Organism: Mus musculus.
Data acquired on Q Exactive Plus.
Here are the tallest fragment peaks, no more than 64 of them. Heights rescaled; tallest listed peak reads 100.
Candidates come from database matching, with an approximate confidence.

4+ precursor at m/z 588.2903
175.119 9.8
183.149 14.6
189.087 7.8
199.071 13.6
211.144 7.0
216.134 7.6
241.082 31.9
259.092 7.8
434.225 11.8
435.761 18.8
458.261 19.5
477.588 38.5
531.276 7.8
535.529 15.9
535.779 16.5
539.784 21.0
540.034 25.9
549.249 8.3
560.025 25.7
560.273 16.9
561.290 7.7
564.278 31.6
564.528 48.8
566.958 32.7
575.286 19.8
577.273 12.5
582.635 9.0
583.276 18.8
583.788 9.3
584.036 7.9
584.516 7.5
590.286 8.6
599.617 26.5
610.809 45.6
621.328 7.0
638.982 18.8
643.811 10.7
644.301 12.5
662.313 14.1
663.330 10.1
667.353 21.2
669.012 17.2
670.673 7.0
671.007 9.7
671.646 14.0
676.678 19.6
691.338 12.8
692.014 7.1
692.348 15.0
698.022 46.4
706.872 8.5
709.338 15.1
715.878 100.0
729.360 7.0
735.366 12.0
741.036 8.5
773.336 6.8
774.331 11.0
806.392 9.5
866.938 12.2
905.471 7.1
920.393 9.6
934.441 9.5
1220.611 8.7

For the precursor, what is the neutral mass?
First m/z − 1.00728, then × 4: 2349.132 Da.

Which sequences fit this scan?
{"(ac)-SESGSKSSQPLASKQEKDGTEK": 0.99}

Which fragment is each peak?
[(183.149, "int(PL-CO)"), (211.144, "int(PL)"), (216.134, "int(SK)"), (241.082, "b2-H2O"), (259.092, "b2"), (434.225, "y4"), (477.588, "y13^3"), (549.249, "y5"), (575.286, "y10^2"), (583.788, "precursor-H2O^4"), (584.036, "precursor-NH3^4"), (610.809, "y11^2"), (667.353, "y12^2"), (669.012, "y19^3"), (698.022, "y20^3"), (706.872, "y13-H2O^2"), (715.878, "y13^2"), (741.036, "y21^3"), (774.331, "b8-H2O"), (806.392, "y7"), (866.938, "y16^2"), (920.393, "b9"), (934.441, "y8"), (1220.611, "y11")]

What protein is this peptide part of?
High mobility group protein HMG-I/HMG-Y (Hmga1, P17095), residues 2 to 23.

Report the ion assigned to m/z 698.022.
Identity of m/z 698.022: y20^3 - the last 20 residues (SGSKSSQPLASKQEKDGTEK), charge 3+.

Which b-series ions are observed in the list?
b2 and b9.